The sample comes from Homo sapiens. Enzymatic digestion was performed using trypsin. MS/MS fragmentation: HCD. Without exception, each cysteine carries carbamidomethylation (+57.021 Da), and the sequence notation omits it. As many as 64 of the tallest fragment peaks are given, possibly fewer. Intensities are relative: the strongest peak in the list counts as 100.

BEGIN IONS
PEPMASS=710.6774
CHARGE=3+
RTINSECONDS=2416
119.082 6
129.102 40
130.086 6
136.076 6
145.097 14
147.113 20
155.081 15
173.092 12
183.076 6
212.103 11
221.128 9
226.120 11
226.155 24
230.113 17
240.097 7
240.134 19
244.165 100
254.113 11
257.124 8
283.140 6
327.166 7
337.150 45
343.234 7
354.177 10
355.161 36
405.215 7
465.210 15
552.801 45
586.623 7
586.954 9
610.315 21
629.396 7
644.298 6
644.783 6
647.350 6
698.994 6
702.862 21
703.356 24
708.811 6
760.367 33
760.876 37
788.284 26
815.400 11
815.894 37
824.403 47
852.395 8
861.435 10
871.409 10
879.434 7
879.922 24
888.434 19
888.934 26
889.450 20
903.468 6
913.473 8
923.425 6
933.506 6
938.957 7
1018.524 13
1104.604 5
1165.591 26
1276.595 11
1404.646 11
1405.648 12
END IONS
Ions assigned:
147.11,y1 +K
244.17,y2 +P
343.23,y3 +V
1104.60,y8
552.80,y8^2
610.32,y9^2 +D
703.36,y10^2 +W
824.40,y12^2 +QN
888.43,y13^2 +Q
938.96,y14^2 +T
183.08,b2 +(-17.03)-QA
254.11,b3 +A
355.16,b4 +T
129.10,y1-H2O
130.09,y1-NH3
226.16,y2-H2O
815.40,y12-H2O^2
815.89,y12-NH3^2
879.43,y13-H2O^2
879.92,y13-NH3^2
337.15,b4-H2O
465.21,b5-H2O
155.08,a2
226.12,a3
327.17,a4
145.10,int AT-CO
173.09,int AT
212.10,int TQ-H2O
230.11,int TQ
257.12,int QQ
136.08,imm(Y)
888.93,y13^2+i
Proposed sequence: (-17.03)-QAATQQNWDYRWQQVPK
How sure: 99%
Modified residues: cyclisation to pyroglutamate on the N-terminus; Elemental formula: C96H136N28O28; Calculated monoisotopic mass: 2129.0079 Da; Precursor mass error: +1.2 ppm; Matched intensity: 64%; Cleavages seen: 10 of 16; Species: Homo sapiens; Precursor neutral mass: 2129.010 Da